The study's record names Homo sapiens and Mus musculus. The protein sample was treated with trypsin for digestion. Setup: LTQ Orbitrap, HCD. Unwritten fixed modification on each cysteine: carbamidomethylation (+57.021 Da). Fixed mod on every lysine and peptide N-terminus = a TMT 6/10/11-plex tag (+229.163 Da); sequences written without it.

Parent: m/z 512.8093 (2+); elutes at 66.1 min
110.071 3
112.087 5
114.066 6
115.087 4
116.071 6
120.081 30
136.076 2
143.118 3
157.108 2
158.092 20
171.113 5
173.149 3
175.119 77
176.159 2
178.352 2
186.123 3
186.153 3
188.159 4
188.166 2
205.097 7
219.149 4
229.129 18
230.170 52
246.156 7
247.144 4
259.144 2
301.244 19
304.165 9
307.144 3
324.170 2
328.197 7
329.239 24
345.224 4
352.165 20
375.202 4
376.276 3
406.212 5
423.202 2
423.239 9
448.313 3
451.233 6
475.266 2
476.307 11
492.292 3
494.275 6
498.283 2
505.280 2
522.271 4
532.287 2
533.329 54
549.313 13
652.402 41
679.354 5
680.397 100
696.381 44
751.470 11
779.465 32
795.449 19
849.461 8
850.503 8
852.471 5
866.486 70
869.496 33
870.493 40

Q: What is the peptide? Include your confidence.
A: VFGFVAR
Estimated confidence: confident

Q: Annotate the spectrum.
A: immonium R-NH3 = 112.087, immonium F = 120.081, int VA-CO = 143.118, y1-H2O = 157.108, y1-NH3 = 158.092, int VA = 171.113, y1 = 175.119, int FG = 205.097, int FV-CO = 219.149, y2-NH3 = 229.129, whole tag = 230.170, y2 = 246.156, int FV = 247.144, a1 = 301.244, int GFV = 304.165, y3-NH3 = 328.197, b1 = 329.239, y3 = 345.224, int FGF = 352.165, int GFVA = 375.202, a2 = 448.313, int FGFV = 451.233, y4-NH3 = 475.266, b2 = 476.307, y4 = 492.292, y5-NH3 = 532.287, b3 = 533.329, y5 = 549.313, a4 = 652.402, y6-NH3 = 679.354, b4 = 680.397, y6 = 696.381, a5 = 751.470, b5 = 779.465, b6 = 850.503

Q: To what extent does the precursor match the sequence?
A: The calculated m/z is 512.8107, so the error is -2.7 ppm.

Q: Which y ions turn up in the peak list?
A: y1, y2, y3, y4, y5 and y6.

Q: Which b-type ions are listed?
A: b1, b2, b3, b4, b5 and b6.

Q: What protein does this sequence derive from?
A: Tensin-3 (TNS3, Q68CZ2, Homo sapiens), residues 1399 to 1405; the same sequence is also encoded elsewhere (other genes: 1).